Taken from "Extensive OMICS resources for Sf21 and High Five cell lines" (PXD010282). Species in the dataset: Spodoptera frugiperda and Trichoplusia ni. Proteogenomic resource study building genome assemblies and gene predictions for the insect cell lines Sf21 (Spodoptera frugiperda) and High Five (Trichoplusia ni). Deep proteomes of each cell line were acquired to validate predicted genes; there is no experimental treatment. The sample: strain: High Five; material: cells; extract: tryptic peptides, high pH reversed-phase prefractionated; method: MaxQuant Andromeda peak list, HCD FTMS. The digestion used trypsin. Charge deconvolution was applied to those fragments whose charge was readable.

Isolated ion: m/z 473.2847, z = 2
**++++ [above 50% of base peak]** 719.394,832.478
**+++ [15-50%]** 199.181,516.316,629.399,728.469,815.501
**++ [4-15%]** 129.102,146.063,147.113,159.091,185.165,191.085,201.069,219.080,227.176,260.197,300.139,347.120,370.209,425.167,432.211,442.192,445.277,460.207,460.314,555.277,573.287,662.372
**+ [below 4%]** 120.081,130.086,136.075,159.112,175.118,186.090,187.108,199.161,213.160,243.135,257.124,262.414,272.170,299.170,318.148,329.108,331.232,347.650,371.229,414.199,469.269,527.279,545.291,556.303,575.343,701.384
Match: ILGSDSLIK
How sure: very high
Not ruled out: nothing close
Monoisotopic mass: 944.5542 Da
Precursor mass error: +0.6 ppm
Explained intensity: 55%
Backbone bonds with an ion: 8 of 8
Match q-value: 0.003
Measured neutral mass: 944.555 Da
Order not fixed by the main ion series: none
Labelled peaks:
mz,ion
129.102,y1-H2O
130.086,y1-NH3
147.113,y1
199.181,a2
227.176,b2
260.197,y2
347.120,int. GSDS
371.229,b4
460.314,y4
545.291,a6
555.277,b6-H2O
573.287,b6
575.343,y5
662.372,y6
701.384,y7-H2O
719.394,y7
832.478,y8